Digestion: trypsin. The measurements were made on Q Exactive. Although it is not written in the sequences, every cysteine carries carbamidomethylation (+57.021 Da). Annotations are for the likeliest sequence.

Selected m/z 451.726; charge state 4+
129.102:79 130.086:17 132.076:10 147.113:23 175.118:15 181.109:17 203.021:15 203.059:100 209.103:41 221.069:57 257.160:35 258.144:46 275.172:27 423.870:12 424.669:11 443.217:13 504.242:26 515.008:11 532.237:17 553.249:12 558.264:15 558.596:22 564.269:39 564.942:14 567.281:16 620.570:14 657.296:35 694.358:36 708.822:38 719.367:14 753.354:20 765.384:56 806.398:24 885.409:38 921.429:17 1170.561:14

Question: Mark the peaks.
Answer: 129.102 is y1-H2O, 130.086 is y1-NH3, 147.113 is y1, 257.160 is y2-H2O, 258.144 is y2-NH3, 275.172 is y2, 504.242 is y4, 564.269 is y14+++, 719.367 is y6, 753.354 is b6-NH3, 806.398 is y7, 921.429 is y8

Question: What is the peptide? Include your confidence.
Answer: INQREEIDSSKNDQK
Estimated confidence: 99%
Lower-ranked matches: none close

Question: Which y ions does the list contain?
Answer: y1, y2, y4, y6, y7, y8 and y14.

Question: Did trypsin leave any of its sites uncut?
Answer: 2, located after R4 and K11.

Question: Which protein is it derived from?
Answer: Uncharacterized protein (C3747_31g243, A0A2V2X2M0, Trypanosoma cruzi), residues 351 to 365 (shared; other genes: 2).